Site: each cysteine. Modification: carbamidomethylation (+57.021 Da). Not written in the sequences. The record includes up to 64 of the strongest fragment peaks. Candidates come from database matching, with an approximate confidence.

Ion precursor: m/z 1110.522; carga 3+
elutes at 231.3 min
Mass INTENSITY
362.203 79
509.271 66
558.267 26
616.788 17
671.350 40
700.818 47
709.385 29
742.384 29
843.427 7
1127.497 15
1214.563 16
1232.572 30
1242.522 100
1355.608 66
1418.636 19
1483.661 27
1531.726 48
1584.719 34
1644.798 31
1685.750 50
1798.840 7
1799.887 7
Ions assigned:
mz,ion
362.20,y3+
509.27,y4+
558.27,b5+
616.79,b11++
671.35,b6+
700.82,b12-H2O++
709.39,y6+
742.38,b7+
843.43,b8+
1127.50,y9+
1214.56,b11-H2O+
1232.57,b11+
1242.52,y10+
1355.61,y11+
1418.64,b12+
1483.66,y12+
1531.73,b13+
1584.72,y13+
1644.80,b14+
1685.75,y14+
1798.84,y15+
Possible sequences:
1) HYSAVLATCQTWLLTTQIDCEESLFSQK, 90%
Mods: only the fixed ones
Intensity explained: 99%
From protein: Tryptophan 2-monooxygenase (davB, Q88QV1)
Position in protein: 323-350
Observed mass: 3328.544 Da

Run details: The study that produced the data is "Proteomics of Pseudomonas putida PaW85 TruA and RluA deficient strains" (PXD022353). The analysed material came from Pseudomonas putida KT2440. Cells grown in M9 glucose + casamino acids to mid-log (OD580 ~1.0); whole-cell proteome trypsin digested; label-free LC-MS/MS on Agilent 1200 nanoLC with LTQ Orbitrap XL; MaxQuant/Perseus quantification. Sample details: strain: PaW85 (KT2440 isogenic); material: whole cells; genotype: truA deletion; medium: M9 glucose + casamino acids; time: mid-log phase. For digestion, trypsin was used. The measurements were made on LTQ Orbitrap XL.